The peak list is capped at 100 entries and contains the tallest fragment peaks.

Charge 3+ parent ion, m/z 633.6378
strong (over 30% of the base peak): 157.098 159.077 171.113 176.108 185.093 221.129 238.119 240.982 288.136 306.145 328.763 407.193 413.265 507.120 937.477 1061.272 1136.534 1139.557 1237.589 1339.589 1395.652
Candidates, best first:
1. ASFTPSATSSDVQESEKK (prob. 90%)
Chemical formula: C79H127N21O33 | Monoisotopic mass: 1897.8905 Da | Matched intensity: 39% | Protein: Maintenance of telomere capping protein 1 (BJF96_g9559, A0A2J8BQT1) | Organism: Verticillium dahliae | Neutral mass: 1897.892 Da | Order taken from the database: A1-S2, S6-A7, S9-K18
Annotation: 288.136 -> b3-H2O; 1237.589 -> y11; 159.077 -> b2; 1395.652 -> y13; 407.193 -> b4; 1136.534 -> y10; 306.145 -> b3

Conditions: This one is from Verticillium dahliae JR2. Conditions of this sample: strain: JR2; material: mycelium; medium: potato dextrose medium; time: 72 h growth; extract: GFP-Trap affinity pull-down. The enzyme used for digestion was trypsin. The experiment used Q Exactive HF as its mass spectrometer. The peak lists were processed by MaxQuant, which moves fragments of known charge to their 1+ m/z.